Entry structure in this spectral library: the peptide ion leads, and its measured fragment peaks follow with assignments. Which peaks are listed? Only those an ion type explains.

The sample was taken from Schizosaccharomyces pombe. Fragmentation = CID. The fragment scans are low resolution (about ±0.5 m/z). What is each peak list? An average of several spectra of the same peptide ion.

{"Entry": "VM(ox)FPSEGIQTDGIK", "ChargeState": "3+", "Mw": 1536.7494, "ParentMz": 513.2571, "ms2": [[382.90,78,"b7++"],[416.40,195,"y8++"],[432.30,72,"y4"],[439.20,592,"b8++"],[503.70,462,"b9++"],[533.40,372,"y5"],[534.40,73,"y5 isotope"],[643.40,276,"y6-H2O"],[644.50,81,"y6-H2O isotope"],[646.60,124,"y12++"],[661.40,999,"y6"],[662.60,262,"y6 isotope"],[696.60,253,"b13++"],[707.40,181,"b6"],[764.40,788,"b7"],[765.30,210,"b7 isotope"],[877.50,160,"b8"]]}
Certainty: 99%

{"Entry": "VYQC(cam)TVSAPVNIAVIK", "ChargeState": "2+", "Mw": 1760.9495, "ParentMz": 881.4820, "ms2": [[430.30,39,"y4"],[652.30,44,"b5"],[657.50,38,"y6"],[733.30,196,"b6-H2O"],[750.50,97,"y14++"],[751.20,341,"b6"],[752.20,84,"b6 isotope"],[820.40,82,"b7-H2O"],[838.40,114,"b7"],[839.40,44,"b7 isotope"],[853.50,984,"y8"],[854.60,259,"y8 isotope"],[891.40,78,"b8-H2O"],[892.50,42,"b8-H2O isotope"],[909.40,200,"b8"],[910.40,63,"b8 isotope"],[924.50,347,"y9"],[925.60,111,"y9 isotope"],[1011.50,999,"y10"],[1012.50,270,"y10 isotope"],[1110.60,138,"y11"],[1111.50,62,"y11 isotope"],[1211.60,66,"y12"],[1332.60,47,"b12"],[1371.70,55,"y13"],[1372.60,35,"y13 isotope"],[1502.70,59,"b14"],[1503.70,33,"b14 isotope"],[1615.80,37,"b15"]]}
Certainty: 99%

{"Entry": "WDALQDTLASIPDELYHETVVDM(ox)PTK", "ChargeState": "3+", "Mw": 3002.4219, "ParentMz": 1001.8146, "ms2": [[373.10,59,"b3"],[486.30,45,"b4"],[614.10,58,"b5"],[668.40,42,"y11++"],[706.30,73,"y6"],[789.50,86,"y13++"],[895.50,999,"y15++"],[943.40,39,"b8"],[952.10,292,"y16++"],[1031.30,417,"y18++"],[1035.60,48,"y9"],[1087.70,232,"y19++"],[1138.00,296,"y20++"],[1172.60,125,"y10"],[1195.80,387,"y21++"],[1256.50,47,"b22++"],[1259.60,320,"y22++"],[1316.40,302,"y23++"],[1351.60,120,"y24++"],[1789.70,89,"y15"]]}
Certainty: 99%

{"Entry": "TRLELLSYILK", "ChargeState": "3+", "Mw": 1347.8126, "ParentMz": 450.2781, "ms2": [[307.40,94,"b5++"],[312.30,115,"y5++"],[354.90,111,"b6-H2O++"],[363.90,412,"b6++"],[369.00,205,"y6++"],[373.40,97,"y3"],[500.20,300,"b4"],[501.30,71,"b4 isotope"],[536.30,161,"y4"],[537.30,68,"y4 isotope"],[601.90,85,"b10++"],[613.40,508,"b5"],[614.40,141,"b5 isotope"],[623.40,999,"y5"],[718.50,111,"y6-H2O"],[719.50,58,"y6-H2O isotope"],[726.60,130,"b6"],[727.50,33,"b6 isotope"],[736.60,98,"y6"],[737.40,54,"y6 isotope"]]}
Certainty: 99%

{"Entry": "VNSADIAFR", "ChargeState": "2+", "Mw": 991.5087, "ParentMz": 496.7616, "ms2": [[214.10,51,"b2"],[322.20,35,"y2"],[393.30,75,"y3"],[487.90,999,"p-H2O++"],[506.40,36,"y4"],[583.40,21,"b6-NH3"],[621.40,100,"y5"],[622.50,25,"y5 isotope"],[692.50,59,"y6"],[761.40,41,"y7-H2O"],[779.40,249,"y7"],[780.40,22,"y7 isotope"]]}
Certainty: 99%

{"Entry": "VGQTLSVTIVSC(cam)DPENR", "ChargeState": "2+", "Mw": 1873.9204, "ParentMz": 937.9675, "ms2": [[289.30,38,"y2"],[499.40,38,"b5"],[515.30,466,"y4"],[516.30,68,"y4 isotope"],[630.30,186,"y5"],[667.40,68,"b7-H2O"],[768.50,61,"b8-H2O"],[786.40,42,"b8"],[790.30,285,"y6"],[791.30,53,"y6 isotope"],[859.30,42,"y7-H2O"],[877.30,999,"y7"],[878.30,204,"y7 isotope"],[881.50,185,"b9-H2O"],[899.50,84,"b9"],[900.50,37,"b9 isotope"],[976.40,725,"y8"],[977.50,145,"y8 isotope"],[980.50,167,"b10-H2O"],[998.50,133,"b10"],[999.60,46,"b10 isotope"],[1067.50,86,"b11-H2O"],[1085.60,74,"b11"],[1089.40,215,"y9"],[1090.50,53,"y9 isotope"],[1190.50,500,"y10"],[1191.60,153,"y10 isotope"],[1227.60,88,"b12-H2O"],[1245.60,62,"b12"],[1289.70,98,"y11"],[1290.60,38,"y11 isotope"],[1342.60,39,"b13-H2O"],[1360.50,262,"b13"],[1376.60,252,"y12"],[1377.60,93,"y12 isotope"],[1489.80,39,"y13"]]}
Certainty: 99%